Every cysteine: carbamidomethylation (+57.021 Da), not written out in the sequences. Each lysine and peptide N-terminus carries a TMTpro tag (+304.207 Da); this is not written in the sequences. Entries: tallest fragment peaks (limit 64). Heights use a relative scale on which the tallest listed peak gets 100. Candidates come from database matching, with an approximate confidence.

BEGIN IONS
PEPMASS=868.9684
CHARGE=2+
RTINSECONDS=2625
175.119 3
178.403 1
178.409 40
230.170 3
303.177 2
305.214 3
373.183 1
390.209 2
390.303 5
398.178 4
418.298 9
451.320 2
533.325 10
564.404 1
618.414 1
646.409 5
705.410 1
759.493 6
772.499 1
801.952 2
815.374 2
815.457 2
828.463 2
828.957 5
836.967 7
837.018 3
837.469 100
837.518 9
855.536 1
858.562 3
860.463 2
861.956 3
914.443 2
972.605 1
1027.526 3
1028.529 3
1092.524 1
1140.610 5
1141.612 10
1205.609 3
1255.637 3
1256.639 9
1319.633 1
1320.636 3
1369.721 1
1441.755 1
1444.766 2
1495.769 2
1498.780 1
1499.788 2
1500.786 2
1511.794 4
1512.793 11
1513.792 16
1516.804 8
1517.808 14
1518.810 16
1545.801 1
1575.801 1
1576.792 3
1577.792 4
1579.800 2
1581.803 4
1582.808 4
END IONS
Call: IDILVNNGGM(+15.99)SQR (high, 90%)
Mods: oxidation on M10 | Molecular formula: C66[13C]7H126N20[15N]2O24S | Precursor error: +0.6 ppm | Share of listed intensity explained: 20% | Bonds covered: 9 of 12 | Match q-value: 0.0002 | From protein: Dehydrogenase/reductase SDR family member 7 (DHRS7, Q9Y394) | Species: Homo sapiens
Ion assignments:
533.325: b2
418.298: b1
836.967: prec-64^2
759.493: b4
1140.610: y11-64
646.409: b3
390.303: a1
1255.637: y12-64
305.214: cleaved tag
858.562: b5
1028.529: y10-64 iso1
175.119: y1
1027.526: y10-64
815.374: y8-64
914.443: y9-64
303.177: y2
390.209: y3
972.605: b6
373.183: y3-17
1319.633: y12
1545.801: b12-17
618.414: a3

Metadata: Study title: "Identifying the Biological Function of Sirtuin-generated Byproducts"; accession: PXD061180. Sample: Homo sapiens. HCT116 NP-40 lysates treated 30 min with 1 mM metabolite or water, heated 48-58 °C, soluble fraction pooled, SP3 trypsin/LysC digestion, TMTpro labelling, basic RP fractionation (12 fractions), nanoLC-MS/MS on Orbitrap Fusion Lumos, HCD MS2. Experimental condition: strain: HCT116; material: cell lysate; extract: soluble fraction after 48-58 °C heat gradient; multiplexed treatments: water control, O-acetyl-ADP-ribose, ADP-ribose, nicotinamide, NAD, AMP (1 mM each). enzyme=trypsin. Fragmentation: HCD; instrument: Orbitrap Fusion Lumos.